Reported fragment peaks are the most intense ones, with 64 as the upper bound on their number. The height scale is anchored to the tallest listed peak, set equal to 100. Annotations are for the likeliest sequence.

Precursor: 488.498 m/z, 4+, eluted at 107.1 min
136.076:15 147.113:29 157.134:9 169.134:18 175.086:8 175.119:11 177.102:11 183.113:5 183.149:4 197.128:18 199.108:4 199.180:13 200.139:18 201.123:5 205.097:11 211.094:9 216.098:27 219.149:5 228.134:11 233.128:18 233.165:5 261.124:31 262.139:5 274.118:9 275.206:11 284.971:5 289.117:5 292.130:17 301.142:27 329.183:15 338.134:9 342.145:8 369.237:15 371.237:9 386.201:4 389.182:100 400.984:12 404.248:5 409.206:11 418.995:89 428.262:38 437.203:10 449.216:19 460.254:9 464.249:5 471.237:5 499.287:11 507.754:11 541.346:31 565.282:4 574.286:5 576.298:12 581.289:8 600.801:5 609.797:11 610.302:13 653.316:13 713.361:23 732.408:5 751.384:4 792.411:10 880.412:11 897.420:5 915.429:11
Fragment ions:
y1 147.11
b2 216.10
internal GFS-H2O 274.12
y2 275.21
internal GFS 292.13
b3 329.18
y3 404.25
y7-H2O++ 449.22
b5 499.29
y8++ 507.75
y5 576.30
y9++ 581.29
y10-H2O++ 600.80
y10++ 609.80
y10++ M+1 610.30
y11++ 653.32
y6 713.36
y7-H2O 897.42
y7 915.43
Best match: TNILGFSGFVW[Oxidation]HGDEKK 90%
PTMs: oxidation on W11; Calculated mass: 1949.9636 Da; Intensity explained: 28%; Cleavages seen: 13 of 16; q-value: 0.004

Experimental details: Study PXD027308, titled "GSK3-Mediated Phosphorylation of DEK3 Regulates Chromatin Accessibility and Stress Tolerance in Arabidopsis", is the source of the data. The sample is from Arabidopsis thaliana. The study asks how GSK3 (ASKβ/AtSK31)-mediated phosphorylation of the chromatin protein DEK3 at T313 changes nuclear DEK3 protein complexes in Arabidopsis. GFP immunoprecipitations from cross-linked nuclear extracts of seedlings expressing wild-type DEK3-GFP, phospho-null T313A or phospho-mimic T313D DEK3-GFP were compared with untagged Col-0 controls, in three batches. Sample details: material: seedling nuclei; time: 10 days old; genotype: DEK3 T313A-GFP (phospho-null); treatment: GFP immunoprecipitation; extract: anti-GFP pull-down of cross-linked nuclear extract. The proteins had been digested by trypsin. Measured on Q Exactive (HCD).